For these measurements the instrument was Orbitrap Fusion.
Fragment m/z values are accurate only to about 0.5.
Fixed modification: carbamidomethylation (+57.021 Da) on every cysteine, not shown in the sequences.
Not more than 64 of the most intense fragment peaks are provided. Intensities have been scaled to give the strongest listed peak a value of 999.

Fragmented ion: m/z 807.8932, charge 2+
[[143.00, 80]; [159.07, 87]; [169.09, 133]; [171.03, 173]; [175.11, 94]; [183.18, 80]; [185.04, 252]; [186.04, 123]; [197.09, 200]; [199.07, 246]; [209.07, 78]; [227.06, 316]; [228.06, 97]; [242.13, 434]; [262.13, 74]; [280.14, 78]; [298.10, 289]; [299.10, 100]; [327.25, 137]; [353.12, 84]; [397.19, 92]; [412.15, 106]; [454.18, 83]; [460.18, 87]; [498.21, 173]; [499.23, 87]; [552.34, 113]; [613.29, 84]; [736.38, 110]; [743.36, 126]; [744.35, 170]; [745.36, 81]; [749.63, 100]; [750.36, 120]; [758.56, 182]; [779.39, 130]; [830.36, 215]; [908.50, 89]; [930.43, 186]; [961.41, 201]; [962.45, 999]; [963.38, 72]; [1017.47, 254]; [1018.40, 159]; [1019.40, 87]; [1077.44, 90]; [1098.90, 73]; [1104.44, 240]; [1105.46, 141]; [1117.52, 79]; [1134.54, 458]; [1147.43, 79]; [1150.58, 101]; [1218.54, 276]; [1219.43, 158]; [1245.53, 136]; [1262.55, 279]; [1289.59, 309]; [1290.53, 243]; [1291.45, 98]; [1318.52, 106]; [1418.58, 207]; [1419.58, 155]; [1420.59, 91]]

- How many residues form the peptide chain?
  It contains 14 residues.

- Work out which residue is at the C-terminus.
  R, arginine.

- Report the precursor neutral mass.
  Taking the proton mass 1.00728 off the m/z and then multiplying by 2 gives 1613.772 Da.

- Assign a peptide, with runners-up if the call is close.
  VPEANSSWMDTVIR[Label:13C(6)15N(4)], probability 99%

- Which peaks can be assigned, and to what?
  y11 1289.59, a3 or y2 298.10, y10 1218.54, y8 1017.47, y1 185.04, y11 13C 1290.53, y9 1104.44, y12 1418.58, b2 197.09, y7 930.43, y13++ 758.56, y4 498.21, y6 744.35, y8 13C 1018.40, y10 13C 1219.43, y12 13C 1419.58, y9 13C 1105.46, a2 169.09, b4 or y3 397.19, W immonium 159.07, y5 613.29, y6 13C 745.36, b10 1117.52, y2-H2O 280.14